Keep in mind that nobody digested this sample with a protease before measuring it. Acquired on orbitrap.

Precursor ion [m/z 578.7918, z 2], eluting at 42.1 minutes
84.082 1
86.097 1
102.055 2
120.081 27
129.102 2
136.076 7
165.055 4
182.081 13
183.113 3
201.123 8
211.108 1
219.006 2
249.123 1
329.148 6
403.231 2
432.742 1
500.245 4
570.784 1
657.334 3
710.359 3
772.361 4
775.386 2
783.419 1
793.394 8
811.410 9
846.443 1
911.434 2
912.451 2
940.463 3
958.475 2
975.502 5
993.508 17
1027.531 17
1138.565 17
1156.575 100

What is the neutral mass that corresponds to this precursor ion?
1155.569 Da, obtained as 2 × (m/z − 1.00728).

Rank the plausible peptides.
EVRDRATFY (0.99)

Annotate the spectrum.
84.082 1 none
86.097 1 none
102.055 2 a1+
120.081 27 imm F
129.102 2 none
136.076 7 imm Y
165.055 4 none
182.081 13 y1+
183.113 3 none
201.123 8 a2+
211.108 1 b2-H2O+
219.006 2 none
249.123 1 none
329.148 6 y2+
403.231 2 none
432.742 1 none
500.245 4 b4+
570.784 1 none
657.334 3 y5+
710.359 3 b6-NH3+
772.361 4 y6+
775.386 2 none
783.419 1 none
793.394 8 none
811.410 9 b7-NH3+
846.443 1 none
911.434 2 y7-NH3+
912.451 2 none
940.463 3 none
958.475 2 b8-NH3+
975.502 5 b8+
993.508 17 none
1027.531 17 y8+
1138.565 17 none
1156.575 100 parent+

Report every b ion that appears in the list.
b4 and b8.

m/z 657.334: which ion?
m/z 657.334 is identified as y5+, representing the last 5 residues (RATFY), charge 1+.